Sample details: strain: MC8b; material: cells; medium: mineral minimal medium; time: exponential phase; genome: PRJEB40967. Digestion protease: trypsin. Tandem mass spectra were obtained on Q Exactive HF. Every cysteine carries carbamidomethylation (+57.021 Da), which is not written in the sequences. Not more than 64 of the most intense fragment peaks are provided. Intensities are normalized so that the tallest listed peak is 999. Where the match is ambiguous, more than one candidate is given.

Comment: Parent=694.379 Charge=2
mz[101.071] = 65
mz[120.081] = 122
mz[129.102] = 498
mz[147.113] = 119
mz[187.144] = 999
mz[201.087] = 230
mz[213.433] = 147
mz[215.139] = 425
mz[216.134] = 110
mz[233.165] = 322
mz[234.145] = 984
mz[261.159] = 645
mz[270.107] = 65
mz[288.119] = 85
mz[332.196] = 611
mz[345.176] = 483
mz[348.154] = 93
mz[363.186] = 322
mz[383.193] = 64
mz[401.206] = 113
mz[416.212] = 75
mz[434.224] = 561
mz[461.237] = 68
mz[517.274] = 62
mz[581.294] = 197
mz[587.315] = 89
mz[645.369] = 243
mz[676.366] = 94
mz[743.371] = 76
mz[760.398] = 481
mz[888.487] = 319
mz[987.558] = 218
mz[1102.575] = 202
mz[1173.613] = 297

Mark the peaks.
147.113 y(1); 645.369 y(5); 760.398 y(6); 888.487 y(7); 987.558 y(8); 1102.575 y(9); 1173.613 y(10); 587.315 y(10)++; 215.139 b(2); 401.206 b(4); 129.102 y(1)-H2O; 743.371 y(6)-NH3; 383.193 b(4)-H2O; 187.144 a(2); 101.071 Imm-Q

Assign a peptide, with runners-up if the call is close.
1) TLADVKDQVRDK	0.99

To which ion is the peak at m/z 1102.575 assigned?
The annotation at m/z 1102.575 is y(9), which stands for the last 9 residues (DVKDQVRDK), charge 1+.

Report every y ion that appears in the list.
y1, y5, y6, y7, y8, y9 and y10.

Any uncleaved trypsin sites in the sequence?
Missed cleavage count: 2; located after K6 and R10.

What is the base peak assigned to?
The signal at m/z 187.144 is annotated a(2): the first 2 residues (TL), charge 1+, minus CO.